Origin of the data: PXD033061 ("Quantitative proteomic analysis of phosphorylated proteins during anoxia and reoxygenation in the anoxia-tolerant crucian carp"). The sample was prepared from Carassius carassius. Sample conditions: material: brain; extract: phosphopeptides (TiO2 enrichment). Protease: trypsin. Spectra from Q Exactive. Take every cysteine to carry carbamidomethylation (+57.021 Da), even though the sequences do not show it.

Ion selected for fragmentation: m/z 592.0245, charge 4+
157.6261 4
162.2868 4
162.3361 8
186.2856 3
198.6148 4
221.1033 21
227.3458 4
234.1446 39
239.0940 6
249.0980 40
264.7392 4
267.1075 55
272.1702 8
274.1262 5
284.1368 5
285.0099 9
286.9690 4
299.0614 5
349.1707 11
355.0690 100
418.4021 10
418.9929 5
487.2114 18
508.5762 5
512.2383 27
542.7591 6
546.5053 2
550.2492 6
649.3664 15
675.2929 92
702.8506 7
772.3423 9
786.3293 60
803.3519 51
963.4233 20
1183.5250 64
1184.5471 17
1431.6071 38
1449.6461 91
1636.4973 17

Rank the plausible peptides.
EHPWQDGIKENDIQYYDSK
Chance of being right: 99%
Alternative assignments: nothing close

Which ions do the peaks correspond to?
234.1446: y(2) +SK
349.1707: y(3) +D
512.2383: y(4) +Y
675.2929: y(5) +Y
803.3519: y(6) +Q
267.1075: b(2) +EH
550.2492: b(4) +PW
963.4233: b(8)
1449.6461: b(12)
786.3293: y(6)-NH3
249.0980: b(2)-H2O
1431.6071: b(12)-H2O
284.1368: internal PW
487.2114: internal KEND

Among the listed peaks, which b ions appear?
b2, b4, b8 and b12.